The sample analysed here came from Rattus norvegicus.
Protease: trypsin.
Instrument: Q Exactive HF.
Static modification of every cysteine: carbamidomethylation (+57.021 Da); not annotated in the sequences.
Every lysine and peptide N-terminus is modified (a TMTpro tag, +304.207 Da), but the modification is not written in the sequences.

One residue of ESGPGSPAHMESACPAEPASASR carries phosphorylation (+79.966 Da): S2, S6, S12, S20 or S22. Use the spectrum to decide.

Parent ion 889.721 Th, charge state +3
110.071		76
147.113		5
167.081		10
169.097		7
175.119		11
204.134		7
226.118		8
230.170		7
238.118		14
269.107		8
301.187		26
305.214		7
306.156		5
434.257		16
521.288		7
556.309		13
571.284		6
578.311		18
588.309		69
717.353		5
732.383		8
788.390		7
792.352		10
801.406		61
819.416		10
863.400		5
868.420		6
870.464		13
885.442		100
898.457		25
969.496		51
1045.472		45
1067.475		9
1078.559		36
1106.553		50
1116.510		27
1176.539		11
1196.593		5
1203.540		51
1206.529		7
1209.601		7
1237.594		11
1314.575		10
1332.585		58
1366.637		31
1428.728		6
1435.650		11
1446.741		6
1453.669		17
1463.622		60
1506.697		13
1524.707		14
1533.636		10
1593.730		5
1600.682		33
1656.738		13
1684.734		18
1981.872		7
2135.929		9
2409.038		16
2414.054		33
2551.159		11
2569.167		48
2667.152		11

The modification is located at S6, i.e. ESGPGS(ph)PAHMESACPAEPASASR. b2 at 521.288, b3 at 578.311 and b5 at 732.383 will fit S6 but will not fit S2. Supporting ion data: y12 at 1203.540, y13 at 1332.585 and y14 at 1463.622. Fit: S6, not S12. Ion(s) y6 at 588.309, y9 at 885.442 and y14 at 1463.622: match for S6, no match for S20.

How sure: 0.99
Fragment matches:
imm. H: 110.071
internal-PA: 169.097
y1: 175.119
internal-HM: 269.107
tag ion: 305.214
internal-PAH: 306.156
b1: 434.257
b2: 521.288
y6-NH3: 571.284
b3: 578.311
y6: 588.309
y7: 717.353
b5: 732.383
y8: 788.390
b6-H3PO4: 801.406
y9-NH3: 868.420
y9: 885.442
b7-H3PO4: 898.457
b8-H3PO4: 969.496
y10: 1045.472
b8: 1067.475
b9-H3PO4: 1106.553
y11: 1116.510
y12: 1203.540
b10-H3PO4: 1237.594
y13-H2O: 1314.575
y13: 1332.585
b11-H3PO4: 1366.637
b12-H3PO4: 1453.669
y14: 1463.622
b13-H3PO4: 1524.707
b12-H2O: 1533.636
y15: 1600.682
b14-H3PO4: 1684.734
b17-H3PO4: 1981.872
y22-H3PO4: 2135.929
precursor: 2667.152